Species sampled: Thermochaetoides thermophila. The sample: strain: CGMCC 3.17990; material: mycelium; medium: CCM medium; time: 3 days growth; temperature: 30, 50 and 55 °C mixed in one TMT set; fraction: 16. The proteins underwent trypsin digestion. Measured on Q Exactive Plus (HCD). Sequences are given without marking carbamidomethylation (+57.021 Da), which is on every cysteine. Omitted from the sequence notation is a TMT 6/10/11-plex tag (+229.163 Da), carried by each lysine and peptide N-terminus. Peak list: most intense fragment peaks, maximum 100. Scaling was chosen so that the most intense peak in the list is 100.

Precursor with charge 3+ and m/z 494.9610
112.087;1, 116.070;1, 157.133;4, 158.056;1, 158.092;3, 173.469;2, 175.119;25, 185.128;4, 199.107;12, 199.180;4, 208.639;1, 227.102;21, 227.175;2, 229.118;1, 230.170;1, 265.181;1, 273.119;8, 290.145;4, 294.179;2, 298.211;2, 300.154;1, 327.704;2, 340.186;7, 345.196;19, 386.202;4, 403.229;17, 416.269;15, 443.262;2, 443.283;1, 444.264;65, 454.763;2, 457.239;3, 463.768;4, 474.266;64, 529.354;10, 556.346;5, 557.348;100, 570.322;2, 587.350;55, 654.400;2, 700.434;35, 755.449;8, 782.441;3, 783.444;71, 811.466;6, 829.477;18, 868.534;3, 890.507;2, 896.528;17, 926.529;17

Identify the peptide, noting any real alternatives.
DVIPELLALDR, probability 0.99

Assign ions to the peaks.
112.087 is imm(R-NH3); 157.133 is int LA-CO; 158.092 is y(1)-NH3; 175.119 is y(1); 185.128 is int LA; 199.107 is int PE-CO; 199.180 is int LL-CO; 227.102 is int PE; 227.175 is int LL; 229.118 is int LD; 230.170 is intact tag; 273.119 is y(2)-NH3; 290.145 is y(2); 294.179 is y(5)++; 298.211 is int LLA; 300.154 is int ALD; 340.186 is int IPE; 345.196 is b(1); 386.202 is y(3)-NH3; 403.229 is y(3); 416.269 is a(2); 444.264 is b(2); 454.763 is y(8)-H2O++; 457.239 is y(4)-NH3; 463.768 is y(8)++; 474.266 is y(4); 529.354 is a(3); 557.348 is b(3); 570.322 is y(5)-NH3; 587.350 is y(5); 654.400 is b(4); 700.434 is y(6); 755.449 is a(5); 783.444 is b(5); 811.466 is y(7)-H2O; 829.477 is y(7); 868.534 is a(6); 896.528 is b(6); 926.529 is y(8)

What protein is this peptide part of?
glutamate-5-semialdehyde dehydrogenase (CTHT_0051500, G0SDE5, Chaetomium thermophilum), residues 191 to 201.

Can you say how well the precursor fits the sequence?
By calculation the m/z is 494.9625, which means an error of -3.0 ppm.

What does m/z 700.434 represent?
What appears at m/z 700.434 is y(6), namely the last 6 residues (LLALDR), charge 1+.